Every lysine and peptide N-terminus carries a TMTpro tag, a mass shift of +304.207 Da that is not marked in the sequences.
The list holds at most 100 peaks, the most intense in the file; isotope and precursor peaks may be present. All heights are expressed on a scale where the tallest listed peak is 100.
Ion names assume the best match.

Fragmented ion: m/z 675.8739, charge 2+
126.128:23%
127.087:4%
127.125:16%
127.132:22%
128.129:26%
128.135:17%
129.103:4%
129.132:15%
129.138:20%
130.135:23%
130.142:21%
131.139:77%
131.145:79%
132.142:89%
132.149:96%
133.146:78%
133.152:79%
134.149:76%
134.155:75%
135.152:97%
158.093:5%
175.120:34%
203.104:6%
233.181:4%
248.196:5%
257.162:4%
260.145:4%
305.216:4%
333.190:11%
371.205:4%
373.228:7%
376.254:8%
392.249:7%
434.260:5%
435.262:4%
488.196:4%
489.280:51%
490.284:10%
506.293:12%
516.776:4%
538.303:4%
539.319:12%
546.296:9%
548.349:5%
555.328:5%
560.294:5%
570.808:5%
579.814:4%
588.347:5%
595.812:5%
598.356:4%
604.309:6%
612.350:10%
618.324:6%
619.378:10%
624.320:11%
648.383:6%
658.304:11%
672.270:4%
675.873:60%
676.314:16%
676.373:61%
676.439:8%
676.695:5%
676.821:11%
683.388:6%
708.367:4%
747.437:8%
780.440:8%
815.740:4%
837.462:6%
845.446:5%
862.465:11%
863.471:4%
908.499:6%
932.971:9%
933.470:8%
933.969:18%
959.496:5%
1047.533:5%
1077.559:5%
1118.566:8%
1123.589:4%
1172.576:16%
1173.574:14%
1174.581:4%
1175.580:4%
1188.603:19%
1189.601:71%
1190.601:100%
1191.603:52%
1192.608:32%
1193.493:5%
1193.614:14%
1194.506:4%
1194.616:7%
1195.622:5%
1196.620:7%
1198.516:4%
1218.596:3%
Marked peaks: 175.120 is y(1); 489.280 is y(4); 604.309 is y(5); 845.446 is y(7); 959.496 is y(8); 392.249 is b(1); 506.293 is b(2); 619.378 is b(3); 747.437 is b(4); 862.465 is b(5); 1077.559 is b(7); 158.093 is y(1)-NH3; 257.162 is y(2)-NH3; 371.205 is y(3)-NH3; 675.873 is precursor++; 305.216 is cleaved tag; 126.128 is reporter; 127.125 is reporter; 127.132 is reporter; 128.129 is reporter; 128.135 is reporter; 129.132 is reporter; 129.138 is reporter; 130.135 is reporter; 130.142 is reporter; 131.139 is reporter; 131.145 is reporter; 132.142 is reporter; 132.149 is reporter; 133.146 is reporter; 133.152 is reporter; 134.149 is reporter; 134.155 is reporter; 135.152 is reporter; 490.284 is y(4) iso1; 676.373 is precursor++ iso1; 863.471 is b(5) iso1
Possible peptides:
- SNLQDTNVR (99%)
Mods: only the fixed ones
Chemical formula: C49[13C]7H96N16[15N]2O20
Calculated mass: 1349.7224 Da
Precursor mass error: +8.0 ppm
Explained intensity: 65%
Bond coverage: 7 of 8
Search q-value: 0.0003
Species: Mus musculus
Order taken from the database: T6-N7

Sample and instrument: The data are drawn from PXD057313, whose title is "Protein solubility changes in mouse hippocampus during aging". Species: Mus musculus. Sample details: run type: fraction series; material: hippocampus; fraction: 27. Proteins were proteolysed with trypsin. Acquisition details: instrument Orbitrap Exploris 480, fragmentation HCD.